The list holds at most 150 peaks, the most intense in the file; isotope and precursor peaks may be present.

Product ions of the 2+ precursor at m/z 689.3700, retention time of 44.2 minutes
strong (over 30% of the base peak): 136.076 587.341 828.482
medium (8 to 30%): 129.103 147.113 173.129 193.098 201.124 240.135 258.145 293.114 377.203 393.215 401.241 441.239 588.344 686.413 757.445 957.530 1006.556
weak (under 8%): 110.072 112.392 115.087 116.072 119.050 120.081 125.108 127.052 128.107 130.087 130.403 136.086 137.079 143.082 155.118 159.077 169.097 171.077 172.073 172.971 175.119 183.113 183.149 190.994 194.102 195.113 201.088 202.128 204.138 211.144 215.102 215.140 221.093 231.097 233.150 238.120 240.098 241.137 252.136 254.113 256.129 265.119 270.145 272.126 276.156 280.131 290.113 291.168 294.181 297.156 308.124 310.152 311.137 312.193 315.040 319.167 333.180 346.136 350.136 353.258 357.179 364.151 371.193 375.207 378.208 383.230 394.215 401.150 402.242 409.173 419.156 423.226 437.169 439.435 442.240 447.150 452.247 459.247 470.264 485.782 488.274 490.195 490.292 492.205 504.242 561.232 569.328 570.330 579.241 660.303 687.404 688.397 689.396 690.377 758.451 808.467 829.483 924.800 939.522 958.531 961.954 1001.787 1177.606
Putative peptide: LSGYEAAVPITEK, firm, 99%
Formula: C62H100N14O21
Theoretical neutral mass: 1376.7187 Da
Share of listed intensity explained: 76%
From protein: Glucokinase regulatory protein (GCKR, Q14397)
Protein's organism: Homo sapiens
Measured neutral mass: 1376.725 Da
Stretches of unproven order: L1-S2
Identified fragments:
- 147.113: y1
- 276.156: y2
- 377.203: y3
- 490.292: y4
- 587.341: y5
- 686.413: y6
- 757.445: y7
- 828.482: y8
- 957.530: y9
- 1177.606: y11
- 201.124: b2
- 258.145: b3
- 129.103: y1-H2O
- 130.087: y1-NH3
- 569.328: y5-H2O
- 939.522: y9-H2O
- 470.264: y9-H2O++
- 183.113: b2-H2O
- 240.135: b3-H2O
- 173.129: a2
- 115.087: int AA-CO
- 143.082: int AA
- 183.149: int PI-CO
- 193.098: int GY-CO
- 201.088: int EA
- 211.144: int PI
- 215.140: int IT
- 221.093: int GY
- 231.097: int TE
- 254.113: int EAA-H2O
- 265.119: int YE-CO
- 272.126: int EAA
- 290.113: int SGY-H2O
- 293.114: int YE
- 294.181: int PIT-H2O
- 308.124: int SGY
- 312.193: int PIT
- 350.136: int GYE
- 364.151: int YEA
- 371.193: int EAAV
- 437.169: int SGYE
- 441.239: int PITE
- 136.076: Imm-Y
- 137.079: Imm-Y M+1
- 194.102: int GY-CO M+1
- 202.128: b2 M+1
- 241.137: b3-H2O M+1
- 378.208: y3 M+1
- 442.240: int PITE M+1
- 570.330: y5-H2O M+1
- 588.344: y5 M+1
- 758.451: y7 M+1
- 829.483: y8 M+1
- 958.531: y9 M+1

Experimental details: The origin of the sample is Homo sapiens. Fragmentation type: HCD.